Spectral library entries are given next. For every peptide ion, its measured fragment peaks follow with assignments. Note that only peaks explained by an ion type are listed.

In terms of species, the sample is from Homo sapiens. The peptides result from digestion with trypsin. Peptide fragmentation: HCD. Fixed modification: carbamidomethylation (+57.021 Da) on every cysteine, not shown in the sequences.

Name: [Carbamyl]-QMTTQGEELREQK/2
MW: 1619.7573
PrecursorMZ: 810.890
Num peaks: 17
130.086 4 y1-NH3
144.077 15 a1
147.113 9 y1
172.072 100 b1
258.144 8 y2-NH3
286.086 7 b2-NH3
303.112 13 b2
404.158 6 b3
487.196 12 b4-H2O
560.317 13 y4
673.401 10 y5
802.435 13 y6
988.508 79 y8
1116.568 28 y9
1217.608 40 y10
1318.670 32 y11
1449.697 13 y12
Confidence: near certain

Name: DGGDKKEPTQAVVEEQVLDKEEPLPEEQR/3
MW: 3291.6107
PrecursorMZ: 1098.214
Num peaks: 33
175.120 9 y1
244.130 7 int(DK)
258.147 5 int(KE)
301.151 4 b6++
303.179 36 y2
345.104 22 b4
432.221 23 y3
473.195 5 b5
583.286 8 b6-H2O
601.294 39 b6
627.821 10 y10++
658.315 72 y5
712.327 23 b7-H2O
730.338 75 b7
791.417 7 y13++
868.452 100 y7
962.490 6 b18++
997.491 38 y8
1019.997 7 b19++
1020.502 17 b19++ isotope
1084.047 20 b20++
1092.221 9 p-H2O+++
1092.547 61 p-NH3+++
1126.534 49 y9
1226.607 19 b12
1254.637 32 y10
1282.169 35 y22++
1338.160 7 y23-NH3++
1346.672 30 y23++
1369.669 35 y11
1410.731 17 y24++
1482.763 29 y12
2067.030 7 y17
Confidence: near certain